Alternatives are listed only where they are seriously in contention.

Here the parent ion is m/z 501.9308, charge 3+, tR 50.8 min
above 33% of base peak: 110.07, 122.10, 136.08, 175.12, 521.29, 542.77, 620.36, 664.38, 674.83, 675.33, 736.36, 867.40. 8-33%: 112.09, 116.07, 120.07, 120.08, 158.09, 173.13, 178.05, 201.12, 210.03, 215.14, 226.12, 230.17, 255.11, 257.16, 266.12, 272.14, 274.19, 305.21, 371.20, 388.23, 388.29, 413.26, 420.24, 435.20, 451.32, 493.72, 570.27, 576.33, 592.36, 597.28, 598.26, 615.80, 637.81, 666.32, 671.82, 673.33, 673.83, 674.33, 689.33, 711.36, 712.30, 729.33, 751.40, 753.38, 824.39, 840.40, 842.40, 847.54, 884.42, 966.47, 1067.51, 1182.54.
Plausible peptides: {"(+304.21)-DTVMC(+57.02)YRVR": "99%"}
Share of listed intensity explained: 47%; Cleavages seen: 6 of 8; Neutral mass: 1502.771 Da
Interpreted peaks:
112.09,Imm-R-NH3
136.08,Imm-Y
158.09,y1-NH3+
173.13,TV-CO internal
175.12,y1+
201.12,TV internal
257.16,y2-NH3+
274.19,y2+
305.21,whole tag
413.26,y3-NH3+
420.24,b1+
521.29,b2+
542.77,y8++
576.33,y4-NH3+
592.36,a3+
615.80,b7++
620.36,b3+
736.36,y5-NH3+
751.40,b4+
753.38,y5+
867.40,y6-NH3+
884.42,y6+
966.47,y7-NH3+
1067.51,y8-NH3+

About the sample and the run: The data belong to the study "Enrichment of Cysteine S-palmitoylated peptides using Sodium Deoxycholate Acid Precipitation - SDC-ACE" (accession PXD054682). Organisms in this study: Acyrthosiphon pisum and Mus musculus. Sample conditions: material: tissue membrane protein fraction (pooled TMT mix of six tissues); tmt channels: kidney, heart, brain, liver, brown adipose tissue, white adipose tissue (2 replicates each), tissue mixture; extract: SDC-ACE enriched de-palmitoylated peptides; method: TMTpro labelling, high pH RP fractionation, Orbitrap Exploris 480, HCD; fraction: high pH fraction 04. Protein digestion was performed with trypsin. Acquired with HCD fragmentation.